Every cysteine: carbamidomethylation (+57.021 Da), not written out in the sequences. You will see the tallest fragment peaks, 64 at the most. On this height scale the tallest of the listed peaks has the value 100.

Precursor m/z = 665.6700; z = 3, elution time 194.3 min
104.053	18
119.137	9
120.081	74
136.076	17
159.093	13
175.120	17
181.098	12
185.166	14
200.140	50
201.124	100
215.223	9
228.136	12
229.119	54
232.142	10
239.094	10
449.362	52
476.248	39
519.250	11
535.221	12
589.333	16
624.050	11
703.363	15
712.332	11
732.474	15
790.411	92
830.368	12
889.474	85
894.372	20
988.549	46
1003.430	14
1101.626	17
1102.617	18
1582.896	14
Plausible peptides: {"DLMENYQIVVSNLATER": "99%"}
Modified residues: none
Molecular formula: C85H139N23O30S
Theoretical neutral mass: 1993.9779 Da
Precursor mass error: +5.1 ppm
Intensity explained: 65%
Bond coverage: 8 of 16
Measured neutral mass: 1993.988 Da
Fragment annotation:
104.053 imm(M)
136.076 imm(Y)
175.120 y1
200.140 NL-CO internal
201.124 a2
228.136 NL internal
229.119 b2
476.248 y4
535.221 ENYQ internal
589.333 y5
790.411 y7
889.474 y8
894.372 b7
988.549 y9
1101.626 y10

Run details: Species sampled: Homo sapiens. Digestion: trypsin. The experiment used HCD for fragmentation.